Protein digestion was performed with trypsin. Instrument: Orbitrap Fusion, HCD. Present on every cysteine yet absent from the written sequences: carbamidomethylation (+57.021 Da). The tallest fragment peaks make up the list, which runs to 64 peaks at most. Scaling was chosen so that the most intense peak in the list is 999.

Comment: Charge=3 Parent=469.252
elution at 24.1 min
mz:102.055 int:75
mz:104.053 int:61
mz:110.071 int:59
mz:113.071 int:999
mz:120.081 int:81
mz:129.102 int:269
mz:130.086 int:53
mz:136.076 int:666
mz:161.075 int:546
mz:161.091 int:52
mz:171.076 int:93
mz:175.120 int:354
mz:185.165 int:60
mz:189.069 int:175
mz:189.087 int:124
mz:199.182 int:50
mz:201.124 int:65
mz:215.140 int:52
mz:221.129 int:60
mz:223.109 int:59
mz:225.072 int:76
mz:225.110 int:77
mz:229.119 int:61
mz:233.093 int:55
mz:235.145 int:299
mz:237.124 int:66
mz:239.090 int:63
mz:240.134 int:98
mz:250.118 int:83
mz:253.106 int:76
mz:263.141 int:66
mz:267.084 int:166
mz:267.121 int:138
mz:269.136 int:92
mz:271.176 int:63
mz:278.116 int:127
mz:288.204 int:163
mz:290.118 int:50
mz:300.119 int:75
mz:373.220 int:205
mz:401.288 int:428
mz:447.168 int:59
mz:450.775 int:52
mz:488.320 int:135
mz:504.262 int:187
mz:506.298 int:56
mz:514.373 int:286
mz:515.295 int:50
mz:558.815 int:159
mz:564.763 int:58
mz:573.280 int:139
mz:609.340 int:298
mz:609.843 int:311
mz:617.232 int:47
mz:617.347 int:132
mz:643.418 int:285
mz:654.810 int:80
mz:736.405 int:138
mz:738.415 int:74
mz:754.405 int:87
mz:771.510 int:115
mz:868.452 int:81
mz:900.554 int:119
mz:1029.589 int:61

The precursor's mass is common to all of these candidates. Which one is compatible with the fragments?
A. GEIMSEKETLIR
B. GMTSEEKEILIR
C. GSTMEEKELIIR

Selected: B, GMTSEEKEILIR. Ion matches (b and y): 3 for A, 14 for B and 10 for C.

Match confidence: firm, 99%
Peak identities: 175.120 y_1+ | 288.204 y_2+ | 401.288 y_3+ | 514.373 y_4+ | 643.418 y_5+ | 771.510 y_6+ | 900.554 y_7+ | 450.775 y_7++ | 1029.589 y_8+ | 515.295 y_8++ | 558.815 y_9++ | 609.340 y_10++ | 189.069 b_2+ | 290.118 b_3+ | 271.176 y_2-NH3+ | 506.298 y_8-H2O++ | 617.232 b_6-H2O+ | 161.075 a_2+ | 102.055 E immonium | 104.053 M immonium | 609.843 y_10++ iso1